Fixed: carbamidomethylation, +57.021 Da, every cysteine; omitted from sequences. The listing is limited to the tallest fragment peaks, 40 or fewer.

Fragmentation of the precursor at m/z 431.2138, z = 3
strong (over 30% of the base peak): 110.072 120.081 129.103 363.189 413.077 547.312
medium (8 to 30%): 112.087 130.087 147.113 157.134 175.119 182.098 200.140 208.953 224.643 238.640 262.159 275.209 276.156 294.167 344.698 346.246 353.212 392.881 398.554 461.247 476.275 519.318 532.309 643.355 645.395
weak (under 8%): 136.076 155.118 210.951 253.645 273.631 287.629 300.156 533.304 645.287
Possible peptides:
* KREHS(+79.97)LSQAR [90%]
PTMs: phosphorylation on S5; Molecular formula: C49H87N20O19P; Calculated monoisotopic mass: 1290.6194 Da; Share of listed intensity explained: 17%; Cleavages seen: 3 of 9; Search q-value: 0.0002; Source protein: non-specific serine/threonine protein kinase (stk-38, Q7SBC1); Location: 348-357; Species: Neurospora crassa; Observed mass: 1290.620 Da
Ions assigned:
y1	175.12
y4	461.25
b4²⁺	276.16
y6-H3PO4	643.36
b4-H2O	533.30
precursor-H3PO4³⁺	398.55
Imm-H	110.07
Imm-R-NH3	112.09

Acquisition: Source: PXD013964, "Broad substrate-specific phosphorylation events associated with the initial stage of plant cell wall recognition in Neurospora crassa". Sampled organism(s): Neurospora crassa. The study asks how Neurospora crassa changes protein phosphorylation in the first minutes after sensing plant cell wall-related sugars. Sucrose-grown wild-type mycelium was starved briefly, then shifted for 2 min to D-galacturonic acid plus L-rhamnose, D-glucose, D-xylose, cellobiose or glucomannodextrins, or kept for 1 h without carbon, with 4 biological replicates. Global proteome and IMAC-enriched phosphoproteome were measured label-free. Sample details: strain: FGSC 2489; genotype: wild type; medium: Vogel's salts, pre-grown on 2% sucrose; treatment: D-glucose; dose: 2 mM; time: 2 minute; extract: IMAC phosphopeptide enrichment. Enzyme used for proteolysis: trypsin. Mass spectrometer used: Q Exactive.